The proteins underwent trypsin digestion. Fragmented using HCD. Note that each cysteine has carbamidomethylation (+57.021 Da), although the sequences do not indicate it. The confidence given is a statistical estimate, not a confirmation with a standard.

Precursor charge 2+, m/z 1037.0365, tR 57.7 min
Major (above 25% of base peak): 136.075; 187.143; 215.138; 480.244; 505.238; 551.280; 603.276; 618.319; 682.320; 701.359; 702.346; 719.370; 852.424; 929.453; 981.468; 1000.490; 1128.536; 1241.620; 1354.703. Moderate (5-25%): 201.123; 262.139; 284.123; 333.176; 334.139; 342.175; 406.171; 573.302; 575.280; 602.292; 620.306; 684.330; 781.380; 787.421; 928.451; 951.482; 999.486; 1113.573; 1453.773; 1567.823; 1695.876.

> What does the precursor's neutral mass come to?
The calculation (m/z − 1.00728) × 2 returns 2072.058 Da.

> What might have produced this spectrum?
TLYGANVIIFEGIMAFADK (confident)

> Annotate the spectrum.
262.139,y_2+
333.176,y_3+
480.244,y_4+
551.280,y_5+
682.320,y_6+
852.424,y_8+
981.468,y_9+
1128.536,y_10+
1241.620,y_11+
1354.703,y_12+
1453.773,y_13+
1567.823,y_14+
1695.876,y_16+
215.138,b_2+
620.306,b_6+
719.370,b_7+
602.292,b_6-H2O+
603.276,b_6-NH3+
701.359,b_7-H2O+
702.346,b_7-NH3+
187.143,a_2+
334.139,internal-FEG
342.175,internal-GANV
406.171,internal-YGAN
136.075,Y immonium